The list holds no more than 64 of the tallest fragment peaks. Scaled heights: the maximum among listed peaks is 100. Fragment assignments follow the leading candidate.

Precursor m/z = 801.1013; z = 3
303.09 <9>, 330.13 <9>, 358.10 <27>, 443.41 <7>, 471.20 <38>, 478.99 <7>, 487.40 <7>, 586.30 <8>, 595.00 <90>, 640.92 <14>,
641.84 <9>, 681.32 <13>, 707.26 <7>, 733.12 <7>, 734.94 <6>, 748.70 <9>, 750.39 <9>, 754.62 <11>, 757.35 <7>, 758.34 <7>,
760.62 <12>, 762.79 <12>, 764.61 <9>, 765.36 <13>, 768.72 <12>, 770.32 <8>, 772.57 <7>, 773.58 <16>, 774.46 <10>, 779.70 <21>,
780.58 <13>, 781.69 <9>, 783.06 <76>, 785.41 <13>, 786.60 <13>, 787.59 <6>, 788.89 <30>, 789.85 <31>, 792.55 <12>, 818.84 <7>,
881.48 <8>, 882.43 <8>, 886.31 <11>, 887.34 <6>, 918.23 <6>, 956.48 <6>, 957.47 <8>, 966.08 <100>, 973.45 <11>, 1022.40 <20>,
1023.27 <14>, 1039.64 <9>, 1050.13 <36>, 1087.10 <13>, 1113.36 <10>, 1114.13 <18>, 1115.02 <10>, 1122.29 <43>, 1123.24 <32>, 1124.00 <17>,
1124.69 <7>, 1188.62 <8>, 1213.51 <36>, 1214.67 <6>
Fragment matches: 303.09 y2; 886.31 y5; 973.45 y6; 487.40 y6(2+); 1188.62 y8; 595.00 y8(2+); 760.62 y11(2+); 966.08 y15(2+); 1022.40 y16(2+); 358.10 b1; 471.20 b2; 681.32 b4; 881.48 b6; 1213.51 b9; 1050.13 b15(2+); 1114.13 b16(2+); 956.48 y6-NH3; 765.36 b5-NH3; 330.13 a1; 887.34 y5+i; 1214.67 b9+i
Match: (+229.16)-QLPLTVGC(+57.02)DSQSPK(+229.16)EQR
Reliability: 0.99
Modified residues: a TMT 6/10/11-plex tag on the N-terminus, carbamidomethylation on C8 and a TMT 6/10/11-plex tag on K14
Theoretical neutral mass: 2400.2837 Da
Precursor error: -0.7 ppm
Intensity explained: 45%
Protein's organism: Saccharomyces cerevisiae
Order taken from the database: P3-L4, T5-V6, G7-D9, S10-Q11, P13-E15

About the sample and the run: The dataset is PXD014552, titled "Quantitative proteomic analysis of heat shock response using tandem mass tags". The sample material stems from Saccharomyces cerevisiae. Conditions of this sample: run type: fraction series; method: TMT 2-plex, multinotch SPS-MS3, Orbitrap Fusion; fraction: super-fraction 6. Fragment tolerance: 0.5 m/z.